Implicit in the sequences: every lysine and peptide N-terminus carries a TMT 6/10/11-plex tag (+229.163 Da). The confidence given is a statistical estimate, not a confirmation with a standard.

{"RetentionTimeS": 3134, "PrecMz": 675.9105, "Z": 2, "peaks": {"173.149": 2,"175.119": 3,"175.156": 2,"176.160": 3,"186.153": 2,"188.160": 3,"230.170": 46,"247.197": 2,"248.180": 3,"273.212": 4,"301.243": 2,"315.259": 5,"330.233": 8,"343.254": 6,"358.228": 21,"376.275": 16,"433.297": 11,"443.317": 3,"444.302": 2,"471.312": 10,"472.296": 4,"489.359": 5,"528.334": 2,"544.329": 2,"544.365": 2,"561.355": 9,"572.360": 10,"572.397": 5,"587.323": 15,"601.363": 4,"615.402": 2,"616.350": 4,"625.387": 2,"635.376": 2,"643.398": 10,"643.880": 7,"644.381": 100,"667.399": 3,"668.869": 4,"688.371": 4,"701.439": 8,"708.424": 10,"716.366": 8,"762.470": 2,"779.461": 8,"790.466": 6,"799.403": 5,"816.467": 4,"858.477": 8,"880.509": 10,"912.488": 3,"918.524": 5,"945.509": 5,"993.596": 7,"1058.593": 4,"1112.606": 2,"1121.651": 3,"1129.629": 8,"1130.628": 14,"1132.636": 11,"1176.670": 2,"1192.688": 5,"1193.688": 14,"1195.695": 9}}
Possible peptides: {"QLTAFQGK": "99%"}
Mods: only the fixed ones | Explained intensity: 40% | Backbone bonds with an ion: 7 of 7 | Measured neutral mass: 1349.806 Da
Peak identities:
  230.170 cleaved tag
  358.228 b1
  376.275 y1
  433.297 y2
  880.509 y6
  471.312 b2
  708.424 y4
  643.398 b4
  572.360 b3
  561.355 y3
  330.233 a1
  779.461 y5
  993.596 y7
  790.466 b5
  918.524 b6
  667.399 precursor-NH3²⁺
  443.317 a2
  625.387 b4-H2O
  615.402 a4
  544.329 y3-NH3
  762.470 a5
  544.365 a3

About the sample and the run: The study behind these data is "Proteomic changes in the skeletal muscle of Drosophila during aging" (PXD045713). Sampled organism(s): Drosophila melanogaster. Experimental condition: run type: fraction series; strain: w1118; material: thorax (skeletal muscle), male; mixed conditions: age 1 week and 8 weeks; fraction: 6. Digestion: trypsin. Fragmentation by HCD; spectra measured on Orbitrap Fusion.